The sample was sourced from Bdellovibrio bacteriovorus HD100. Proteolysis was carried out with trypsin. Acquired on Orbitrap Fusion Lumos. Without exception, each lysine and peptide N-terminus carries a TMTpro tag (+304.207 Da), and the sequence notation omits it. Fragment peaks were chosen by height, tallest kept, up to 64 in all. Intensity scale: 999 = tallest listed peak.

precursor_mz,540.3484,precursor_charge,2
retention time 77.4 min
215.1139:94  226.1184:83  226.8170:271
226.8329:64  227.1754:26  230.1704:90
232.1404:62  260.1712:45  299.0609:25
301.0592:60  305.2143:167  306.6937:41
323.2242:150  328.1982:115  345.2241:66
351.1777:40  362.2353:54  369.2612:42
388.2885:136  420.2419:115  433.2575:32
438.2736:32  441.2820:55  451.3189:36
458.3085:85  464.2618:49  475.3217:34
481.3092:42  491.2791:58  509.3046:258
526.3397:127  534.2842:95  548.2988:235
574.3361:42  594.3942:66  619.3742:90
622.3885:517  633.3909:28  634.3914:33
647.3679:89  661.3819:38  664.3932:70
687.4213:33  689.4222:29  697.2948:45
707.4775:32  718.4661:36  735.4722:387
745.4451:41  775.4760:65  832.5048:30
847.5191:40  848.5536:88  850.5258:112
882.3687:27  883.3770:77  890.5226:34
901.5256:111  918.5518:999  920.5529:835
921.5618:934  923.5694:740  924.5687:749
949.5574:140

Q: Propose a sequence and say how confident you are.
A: GFILLGR - probable

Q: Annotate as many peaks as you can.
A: {"y2": 232.1404, "y3": 345.2241, "y4": 458.3085, "y6": 718.4661, "b1": 362.2353, "b2": 509.3046, "b3": 622.3885, "b4": 735.4722, "b5": 848.5536, "y2-NH3": 215.1139, "y3-NH3": 328.1982, "y4-NH3": 441.2820, "a2": 481.3092, "a3": 594.3942, "a4": 707.4775, "tag ion": 305.2143}